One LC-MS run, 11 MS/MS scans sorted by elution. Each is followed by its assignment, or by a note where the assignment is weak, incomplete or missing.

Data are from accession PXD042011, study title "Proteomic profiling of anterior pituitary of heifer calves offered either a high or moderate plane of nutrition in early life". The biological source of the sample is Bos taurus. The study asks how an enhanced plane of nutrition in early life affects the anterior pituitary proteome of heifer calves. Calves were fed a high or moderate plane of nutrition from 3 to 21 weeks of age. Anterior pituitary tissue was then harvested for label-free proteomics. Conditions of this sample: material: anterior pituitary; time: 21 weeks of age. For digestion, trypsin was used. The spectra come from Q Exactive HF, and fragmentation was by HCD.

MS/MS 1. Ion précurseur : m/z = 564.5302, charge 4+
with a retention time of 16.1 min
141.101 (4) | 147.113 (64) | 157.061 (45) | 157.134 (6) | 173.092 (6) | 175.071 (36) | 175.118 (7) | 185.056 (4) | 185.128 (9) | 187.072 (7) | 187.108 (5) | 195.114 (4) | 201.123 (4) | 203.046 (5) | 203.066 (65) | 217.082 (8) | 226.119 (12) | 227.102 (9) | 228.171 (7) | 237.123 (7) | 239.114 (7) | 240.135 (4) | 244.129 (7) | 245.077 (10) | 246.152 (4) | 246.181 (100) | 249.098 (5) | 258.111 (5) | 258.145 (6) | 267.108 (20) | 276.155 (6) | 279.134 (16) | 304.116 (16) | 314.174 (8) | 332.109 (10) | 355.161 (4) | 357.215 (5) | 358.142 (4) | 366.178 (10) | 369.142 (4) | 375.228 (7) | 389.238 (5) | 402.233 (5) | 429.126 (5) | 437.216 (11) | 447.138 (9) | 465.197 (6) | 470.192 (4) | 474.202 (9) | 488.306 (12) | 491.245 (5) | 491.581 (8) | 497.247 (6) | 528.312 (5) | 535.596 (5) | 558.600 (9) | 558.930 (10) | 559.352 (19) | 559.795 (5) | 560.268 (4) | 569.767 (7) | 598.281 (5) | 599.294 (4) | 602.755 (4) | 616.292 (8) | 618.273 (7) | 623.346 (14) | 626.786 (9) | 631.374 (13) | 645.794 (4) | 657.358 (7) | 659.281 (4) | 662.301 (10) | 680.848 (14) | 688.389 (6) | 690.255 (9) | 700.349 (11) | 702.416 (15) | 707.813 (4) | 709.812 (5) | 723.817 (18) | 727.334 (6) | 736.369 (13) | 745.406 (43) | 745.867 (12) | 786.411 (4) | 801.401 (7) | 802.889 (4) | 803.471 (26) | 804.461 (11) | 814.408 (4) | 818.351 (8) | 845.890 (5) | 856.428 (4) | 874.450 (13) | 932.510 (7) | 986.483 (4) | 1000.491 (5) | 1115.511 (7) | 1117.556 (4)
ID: HEVAKPEMSENAETANKIEK
P(correct): 99%
Calculated mass: 2254.0900 Da
Precursor mass error: +0.8 ppm
Stretches of unproven order: H1-E2, P6-E10, N16-K17
Fragment matches: y1 (147.113), y2 (276.155), y3 (389.238), y5 (631.374), y6 (702.416), y7 (803.471), y7++ (402.233), y8 (932.510), y15++ (845.890), b2 (267.108), b3 (366.178), b4 (437.216), b10++ (569.767), b11++ (626.786), b12++ (662.301), y2-H2O (258.145), y18-NH3++ (986.483), b2-H2O (249.098), b11-NH3++ (618.273), a2 (239.114), precursor-NH3++++ (560.268), int PEM (358.142)

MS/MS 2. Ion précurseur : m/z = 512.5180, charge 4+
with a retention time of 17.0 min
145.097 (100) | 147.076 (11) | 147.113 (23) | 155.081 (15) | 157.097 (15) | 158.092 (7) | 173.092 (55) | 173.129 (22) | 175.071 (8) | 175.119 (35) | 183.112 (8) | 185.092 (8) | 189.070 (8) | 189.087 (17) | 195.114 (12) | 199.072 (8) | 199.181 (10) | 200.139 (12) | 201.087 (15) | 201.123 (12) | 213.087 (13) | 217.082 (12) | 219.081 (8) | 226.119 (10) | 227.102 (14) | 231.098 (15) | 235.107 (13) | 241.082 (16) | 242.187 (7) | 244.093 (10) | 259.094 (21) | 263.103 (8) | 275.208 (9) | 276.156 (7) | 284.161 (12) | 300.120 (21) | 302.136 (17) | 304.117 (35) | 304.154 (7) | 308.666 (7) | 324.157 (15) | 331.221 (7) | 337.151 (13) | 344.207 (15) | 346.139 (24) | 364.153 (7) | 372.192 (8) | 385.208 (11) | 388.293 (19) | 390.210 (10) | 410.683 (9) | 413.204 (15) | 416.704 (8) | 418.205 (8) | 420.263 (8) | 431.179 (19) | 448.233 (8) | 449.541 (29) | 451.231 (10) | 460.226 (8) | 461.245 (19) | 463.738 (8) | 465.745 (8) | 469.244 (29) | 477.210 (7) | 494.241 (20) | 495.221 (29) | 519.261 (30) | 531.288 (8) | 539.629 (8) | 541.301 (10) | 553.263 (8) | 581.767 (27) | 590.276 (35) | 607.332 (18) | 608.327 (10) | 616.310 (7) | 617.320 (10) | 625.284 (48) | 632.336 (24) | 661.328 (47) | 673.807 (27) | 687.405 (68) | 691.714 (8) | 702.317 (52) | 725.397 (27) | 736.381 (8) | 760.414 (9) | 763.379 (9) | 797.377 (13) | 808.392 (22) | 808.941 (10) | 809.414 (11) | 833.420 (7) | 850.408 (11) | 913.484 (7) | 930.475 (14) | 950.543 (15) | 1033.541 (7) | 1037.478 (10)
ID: TAEEPPQRQPPEPSDLKK
P(correct): 99%
Calculated mass: 2046.0382 Da
Precursor mass error: +2.3 ppm
Stretches of unproven order: T1-A2, Q7-Q9, P13-D15
Fragment matches: y1 (147.113), y2 (275.208), y3 (388.293), y6 (687.405), y6++ (344.207), y13++ (760.414), y14++ (808.941), y14+++ (539.629), b2 (173.092), b3 (302.136), b4 (431.179), b6 (625.284), b9++ (519.261), b11++ (616.310), b2-H2O (155.081), a2 (145.097), int PSD (300.120), int EPP (324.157), int PSDL (413.204), int PSDLK (541.301), int PPQRQ (607.332)

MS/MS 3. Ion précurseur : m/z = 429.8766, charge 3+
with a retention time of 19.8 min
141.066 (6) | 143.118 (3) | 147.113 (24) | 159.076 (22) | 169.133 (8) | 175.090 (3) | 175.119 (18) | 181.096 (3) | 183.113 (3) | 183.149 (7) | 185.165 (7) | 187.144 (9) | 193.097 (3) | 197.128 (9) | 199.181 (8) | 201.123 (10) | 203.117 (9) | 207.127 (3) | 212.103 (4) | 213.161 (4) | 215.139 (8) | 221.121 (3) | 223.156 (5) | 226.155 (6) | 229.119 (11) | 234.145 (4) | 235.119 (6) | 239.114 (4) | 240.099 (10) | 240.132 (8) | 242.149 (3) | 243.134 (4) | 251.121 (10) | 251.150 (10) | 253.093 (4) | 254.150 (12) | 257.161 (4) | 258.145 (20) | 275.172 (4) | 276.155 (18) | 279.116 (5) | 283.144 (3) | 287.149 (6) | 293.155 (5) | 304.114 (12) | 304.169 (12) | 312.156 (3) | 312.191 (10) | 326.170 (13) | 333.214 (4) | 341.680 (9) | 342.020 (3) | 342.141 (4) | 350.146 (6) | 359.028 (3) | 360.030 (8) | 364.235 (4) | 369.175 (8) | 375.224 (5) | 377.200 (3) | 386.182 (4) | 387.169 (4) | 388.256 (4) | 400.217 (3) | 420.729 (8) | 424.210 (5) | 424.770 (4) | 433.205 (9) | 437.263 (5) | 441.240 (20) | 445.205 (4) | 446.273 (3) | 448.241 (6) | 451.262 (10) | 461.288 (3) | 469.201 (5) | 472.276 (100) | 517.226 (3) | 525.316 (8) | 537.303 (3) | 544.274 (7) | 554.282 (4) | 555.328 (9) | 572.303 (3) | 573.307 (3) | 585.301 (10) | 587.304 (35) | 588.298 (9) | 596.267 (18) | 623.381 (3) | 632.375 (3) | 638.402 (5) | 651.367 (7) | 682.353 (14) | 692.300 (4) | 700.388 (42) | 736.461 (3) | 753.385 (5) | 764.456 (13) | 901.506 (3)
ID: QQFMAPHDVSK
P(correct): 90%
Calculated mass: 1286.6078 Da
Precursor mass error: +0.2 ppm
Stretches of unproven order: Q1-M4
Fragment matches: y1 (147.113), y2 (234.145), y3 (333.214), y4 (448.241), y5 (585.301), y5++ (293.155), y6 (682.353), y6++ (341.680), y7 (753.385), y7++ (377.200), b2-H2O (239.114), b2-NH3 (240.099), b3-H2O (386.182), b3-NH3 (387.169), b4-H2O (517.226), b8-H2O++ (469.201)
Looks chimeric with: GTLDPVEK/2 at m/z 429.73, with b2 (159.076), y2 (276.155), y3 (375.224), y4 (472.276), y5 (587.304), y6 (700.388)

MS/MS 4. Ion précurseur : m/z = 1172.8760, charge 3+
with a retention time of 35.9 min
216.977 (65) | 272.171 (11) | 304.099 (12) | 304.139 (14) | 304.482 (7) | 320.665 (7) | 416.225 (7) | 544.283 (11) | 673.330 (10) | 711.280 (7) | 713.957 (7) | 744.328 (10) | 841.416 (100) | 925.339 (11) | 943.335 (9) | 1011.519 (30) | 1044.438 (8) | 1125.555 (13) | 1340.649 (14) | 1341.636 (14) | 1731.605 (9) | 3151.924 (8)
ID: VSEETESQQQWDTSKGEQVSQNGLPAEQGSPR
P(correct): 90%
Calculated mass: 3515.6037 Da
Precursor mass error: +0.7 ppm
Stretches of unproven order: V1-V19, S20-Q21, G23-L24, P25-A26, G29-S30, P31-R32
Fragment matches: y2 (272.171), y4 (416.225), y5 (544.283), y6 (673.330), y8 (841.416), y10 (1011.519), y11 (1125.555), y13 (1340.649)

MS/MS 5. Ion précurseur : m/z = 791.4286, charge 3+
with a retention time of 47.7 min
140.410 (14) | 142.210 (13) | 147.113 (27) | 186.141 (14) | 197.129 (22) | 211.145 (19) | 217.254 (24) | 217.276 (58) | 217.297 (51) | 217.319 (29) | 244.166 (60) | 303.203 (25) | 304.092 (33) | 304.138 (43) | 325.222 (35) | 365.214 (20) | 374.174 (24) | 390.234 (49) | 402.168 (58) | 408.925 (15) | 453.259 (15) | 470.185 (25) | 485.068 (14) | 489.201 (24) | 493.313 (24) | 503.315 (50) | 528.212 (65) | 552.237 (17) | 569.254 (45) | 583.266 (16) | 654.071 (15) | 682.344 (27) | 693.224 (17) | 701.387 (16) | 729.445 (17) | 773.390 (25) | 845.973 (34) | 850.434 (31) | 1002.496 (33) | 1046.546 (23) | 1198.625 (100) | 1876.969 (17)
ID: IPENEVPAPVKPVTEAASTPTPK
P(correct): 90%
Calculated mass: 2371.2635 Da
Precursor mass error: +0.2 ppm
Stretches of unproven order: I1-P2, E3-E5, P7-A8, P9-V10, P12-V13, T14-A16, A17-T21
Fragment matches: y1 (147.113), y2 (244.166), y7 (701.387), y10 (1002.496), y12 (1198.625), y17++ (845.973), b2 (211.145), b5 (583.266), b6 (682.344), b8 (850.434), b10 (1046.546), int PVK (325.222), int PENE (470.185), int PAPVK (493.313), int PENEV (569.254)

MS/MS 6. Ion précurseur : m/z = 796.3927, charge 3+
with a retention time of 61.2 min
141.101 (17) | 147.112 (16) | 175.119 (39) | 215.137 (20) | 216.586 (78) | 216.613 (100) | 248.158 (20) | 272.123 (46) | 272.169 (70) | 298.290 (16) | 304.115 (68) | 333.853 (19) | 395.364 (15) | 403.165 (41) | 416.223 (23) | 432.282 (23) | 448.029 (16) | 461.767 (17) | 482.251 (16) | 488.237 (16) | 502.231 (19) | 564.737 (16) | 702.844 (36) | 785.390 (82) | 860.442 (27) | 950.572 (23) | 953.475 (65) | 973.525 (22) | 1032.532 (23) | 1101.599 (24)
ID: AAEMVPSLPSPPADAPAPASNPSGR
P(correct): 90%
Calculated mass: 2386.1587 Da
Precursor mass error: -1.0 ppm
Stretches of unproven order: A1-E3, P6-S10, P11-A15, P16-A17, P18-N21, P22-G24
Fragment matches: y1 (175.119), y4 (416.223), y8 (785.390), y10 (953.475), y15++ (702.844), b3 (272.123), b4 (403.165), b5 (502.231)

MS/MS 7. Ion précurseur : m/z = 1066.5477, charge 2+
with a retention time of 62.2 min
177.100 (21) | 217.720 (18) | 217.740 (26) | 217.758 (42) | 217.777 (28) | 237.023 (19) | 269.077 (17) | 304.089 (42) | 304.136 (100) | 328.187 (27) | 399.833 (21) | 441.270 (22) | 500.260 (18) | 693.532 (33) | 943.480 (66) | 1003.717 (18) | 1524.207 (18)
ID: IDVIKQDDYVPSDQDLLR
P(correct): 60%
Fragment matches: y8 (943.480), b3 (328.187), b4 (441.270)

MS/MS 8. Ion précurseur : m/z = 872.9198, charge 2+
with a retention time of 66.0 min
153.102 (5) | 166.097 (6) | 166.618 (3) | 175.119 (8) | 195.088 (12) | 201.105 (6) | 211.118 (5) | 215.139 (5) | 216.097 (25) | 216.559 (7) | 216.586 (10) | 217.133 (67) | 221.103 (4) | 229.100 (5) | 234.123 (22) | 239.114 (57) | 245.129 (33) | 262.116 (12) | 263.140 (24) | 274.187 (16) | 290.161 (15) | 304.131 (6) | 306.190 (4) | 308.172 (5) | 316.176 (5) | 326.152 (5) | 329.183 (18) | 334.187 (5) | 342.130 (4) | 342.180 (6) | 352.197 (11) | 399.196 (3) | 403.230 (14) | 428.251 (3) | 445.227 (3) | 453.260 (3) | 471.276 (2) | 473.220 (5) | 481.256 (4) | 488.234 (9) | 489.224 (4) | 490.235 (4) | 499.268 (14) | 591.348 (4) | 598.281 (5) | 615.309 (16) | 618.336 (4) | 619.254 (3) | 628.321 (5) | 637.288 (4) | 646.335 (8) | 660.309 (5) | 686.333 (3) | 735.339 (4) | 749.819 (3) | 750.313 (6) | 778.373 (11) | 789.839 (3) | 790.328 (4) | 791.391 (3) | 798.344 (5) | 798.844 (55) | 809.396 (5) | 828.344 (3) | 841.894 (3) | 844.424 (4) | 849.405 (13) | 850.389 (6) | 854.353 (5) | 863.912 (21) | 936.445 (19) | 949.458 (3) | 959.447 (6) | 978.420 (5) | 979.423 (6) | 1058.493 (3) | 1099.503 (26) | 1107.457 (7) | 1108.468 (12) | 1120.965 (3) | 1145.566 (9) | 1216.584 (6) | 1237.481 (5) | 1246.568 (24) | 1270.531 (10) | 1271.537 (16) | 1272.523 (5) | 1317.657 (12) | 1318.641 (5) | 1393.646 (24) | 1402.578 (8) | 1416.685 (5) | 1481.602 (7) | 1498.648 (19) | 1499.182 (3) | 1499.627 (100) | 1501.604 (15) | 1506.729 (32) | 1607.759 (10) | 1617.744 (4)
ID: HTLFFYSAYPDEVR
P(correct): 99%
Calculated mass: 1743.8257 Da
Precursor mass error: -0.4 ppm
Stretches of unproven order: P10-D11
Fragment matches: y1 (175.119), y2 (274.187), y3 (403.230), y5 (615.309), y6 (778.373), y7 (849.405), y8 (936.445), y9 (1099.503), y10 (1246.568), y11 (1393.646), y12 (1506.729), y13 (1607.759), b2 (239.114), b3 (352.197), b4 (499.268), b5 (646.335), b6 (809.396), y5-NH3 (598.281), b2-H2O (221.103), b3-H2O (334.187), b4-H2O (481.256), b5-H2O (628.321), b6-H2O (791.391), b8-H2O (949.458), a2 (211.118), a5 (618.336), precursor-H2O++ (863.912), int PDE (342.130)

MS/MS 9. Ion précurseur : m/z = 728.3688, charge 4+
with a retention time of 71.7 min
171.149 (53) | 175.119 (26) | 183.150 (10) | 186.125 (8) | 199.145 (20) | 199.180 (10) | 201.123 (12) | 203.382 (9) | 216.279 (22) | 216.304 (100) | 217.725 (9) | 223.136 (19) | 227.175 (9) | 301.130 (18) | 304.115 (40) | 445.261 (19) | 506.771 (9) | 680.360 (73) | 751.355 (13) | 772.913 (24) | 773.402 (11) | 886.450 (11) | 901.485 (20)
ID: VVYHHDDKDGSLSDNLVLLMVDGGRR
P(correct): 60%
Fragment matches: y1 (175.119), y4 (445.261), y4++ (223.136), y14++ (772.913), y17++ (901.485), b2 (199.145), b6 (751.355), y8-NH3 (886.450), a2 (171.149)

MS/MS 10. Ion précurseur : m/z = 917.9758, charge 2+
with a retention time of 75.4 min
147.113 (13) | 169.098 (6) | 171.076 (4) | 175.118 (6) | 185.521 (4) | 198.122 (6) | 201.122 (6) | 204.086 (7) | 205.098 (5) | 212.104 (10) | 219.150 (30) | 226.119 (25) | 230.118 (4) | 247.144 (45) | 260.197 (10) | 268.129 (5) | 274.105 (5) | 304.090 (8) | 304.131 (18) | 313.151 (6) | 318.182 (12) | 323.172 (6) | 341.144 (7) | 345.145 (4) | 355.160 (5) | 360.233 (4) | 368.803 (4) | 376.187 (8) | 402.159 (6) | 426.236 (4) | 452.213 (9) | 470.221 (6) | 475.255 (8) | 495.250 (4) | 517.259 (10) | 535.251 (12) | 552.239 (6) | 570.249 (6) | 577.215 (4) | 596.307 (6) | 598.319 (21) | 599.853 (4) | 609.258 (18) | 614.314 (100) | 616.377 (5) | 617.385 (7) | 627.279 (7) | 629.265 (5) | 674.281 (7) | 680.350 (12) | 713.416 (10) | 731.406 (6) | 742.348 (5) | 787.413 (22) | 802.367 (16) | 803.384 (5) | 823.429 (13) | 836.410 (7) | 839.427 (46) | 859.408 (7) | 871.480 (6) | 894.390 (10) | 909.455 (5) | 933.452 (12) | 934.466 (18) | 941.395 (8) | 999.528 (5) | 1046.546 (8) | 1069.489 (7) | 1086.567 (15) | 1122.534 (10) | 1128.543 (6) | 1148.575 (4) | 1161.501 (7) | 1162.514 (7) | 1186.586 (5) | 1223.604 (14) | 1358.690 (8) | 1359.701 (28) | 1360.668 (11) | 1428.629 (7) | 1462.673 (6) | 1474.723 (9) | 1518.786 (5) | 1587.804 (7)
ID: GFLFFHSQGTPNEIIK
P(correct): 90%
Calculated mass: 1833.9414 Da
Precursor mass error: -2.4 ppm
Stretches of unproven order: G1-F2, F4-H6, G9-T10, N12-E13
Fragment matches: y1 (147.113), y2 (260.197), y5 (616.377), y6 (713.416), y8 (871.480), y9 (999.528), y10 (1086.567), b2 (205.098), b3 (318.182), b7 (836.410), b10 (1122.534), b13 (1462.673), precursor-NH3++ (909.455)

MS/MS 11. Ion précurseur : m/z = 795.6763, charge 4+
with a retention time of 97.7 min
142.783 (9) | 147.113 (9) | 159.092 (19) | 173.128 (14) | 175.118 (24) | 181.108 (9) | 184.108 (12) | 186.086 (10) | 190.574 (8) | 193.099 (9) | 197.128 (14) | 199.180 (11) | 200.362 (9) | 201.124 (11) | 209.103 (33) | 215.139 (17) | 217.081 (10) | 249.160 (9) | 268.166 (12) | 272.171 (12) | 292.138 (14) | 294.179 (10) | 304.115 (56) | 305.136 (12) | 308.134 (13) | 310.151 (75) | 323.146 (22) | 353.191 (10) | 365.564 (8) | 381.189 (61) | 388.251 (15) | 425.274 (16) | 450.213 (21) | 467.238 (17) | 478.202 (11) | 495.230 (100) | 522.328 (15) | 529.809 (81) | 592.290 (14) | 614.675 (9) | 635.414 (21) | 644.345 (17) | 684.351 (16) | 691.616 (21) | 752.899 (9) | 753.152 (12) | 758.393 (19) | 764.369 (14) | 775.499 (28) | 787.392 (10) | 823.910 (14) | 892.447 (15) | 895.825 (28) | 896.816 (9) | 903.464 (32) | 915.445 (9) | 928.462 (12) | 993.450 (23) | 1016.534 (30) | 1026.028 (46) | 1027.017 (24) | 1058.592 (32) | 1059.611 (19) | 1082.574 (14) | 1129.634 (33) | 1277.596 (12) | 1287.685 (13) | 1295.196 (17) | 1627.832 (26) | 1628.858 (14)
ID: TAHANPPTLLLPVAHMLDGGDPADLAFLRR
P(correct): 90%
Calculated mass: 3178.6710 Da
Precursor mass error: +1.6 ppm
Stretches of unproven order: T1-H3, P7-L9, P12-A14, L17-D18, G19-D21, P22-D24, L25-R29
Fragment matches: y1 (175.118), y6 (775.499), y6++ (388.251), y9 (1058.592), y9++ (529.809), y12 (1287.685), y12++ (644.345), y14++ (758.393), y15++ (823.910), y16++ (892.447), y19++ (1026.028), y19+++ (684.351), y20++ (1082.574), y25+++ (895.825), b3 (310.151), b4 (381.189), b5 (495.230), b6 (592.290), b9 (903.464), b10 (1016.534), b11 (1129.634), b3-H2O (292.138), b5-NH3 (478.202), a4 (353.191), a5 (467.238), int AH-CO (181.108), int AN (186.086), int PV (197.128), int AH (209.103), int TL (215.139), int PVA (268.166), int HAN (323.146), int PTLL (425.274), int PPTLL (522.328), int PPTLLL (635.414)